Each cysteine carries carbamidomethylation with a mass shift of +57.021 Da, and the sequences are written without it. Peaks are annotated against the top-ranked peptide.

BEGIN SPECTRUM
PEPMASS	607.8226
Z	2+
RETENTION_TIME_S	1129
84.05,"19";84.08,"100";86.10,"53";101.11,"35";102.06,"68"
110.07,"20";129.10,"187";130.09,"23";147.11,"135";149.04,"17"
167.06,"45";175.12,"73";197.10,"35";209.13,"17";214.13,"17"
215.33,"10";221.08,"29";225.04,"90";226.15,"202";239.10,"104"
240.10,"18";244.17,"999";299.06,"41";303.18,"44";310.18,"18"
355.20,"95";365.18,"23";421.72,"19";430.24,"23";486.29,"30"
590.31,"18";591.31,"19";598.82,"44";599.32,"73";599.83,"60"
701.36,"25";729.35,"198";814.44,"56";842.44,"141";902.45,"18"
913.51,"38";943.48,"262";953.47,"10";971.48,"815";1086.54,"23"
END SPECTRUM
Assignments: 84.05 [imm. E-H2O], 84.08 [imm. K-NH3], 86.10 [imm. L/I], 101.11 [imm. K], 102.06 [imm. E], 129.10 [y1-H2O], 130.09 [y1-NH3], 147.11 [y1], 197.10 [b2-NH3], 214.13 [b2], 226.15 [y2-H2O], 244.17 [y2], 355.20 [y3-H2O], 365.18 [b7^2], 421.72 [b8^2], 486.29 [y4], 598.82 [precursor-H2O^2], 599.32 [precursor-NH3^2], 701.36 [a7], 729.35 [b7], 814.44 [a8], 842.44 [b8], 902.45 [y8], 943.48 [a9], 953.47 [b9-H2O], 971.48 [b9]
Proposed sequence: GRVGTEELEPK
Certainty: 99%
Calculated mass: 1213.6303 Da
Precursor mass error: +0.3 ppm
Explained intensity: 84%
Bond coverage: 6 of 10
From protein: Glycosyl transferase (FRAAL1901, Q0RPI0)
Neutral mass: 1213.631 Da

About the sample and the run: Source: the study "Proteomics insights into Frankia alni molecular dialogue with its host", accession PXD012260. The sample was prepared from Frankia alni ACN14a. Sample conditions: strain: ACN14a. Digest: trypsin. Spectrometer: Q Exactive.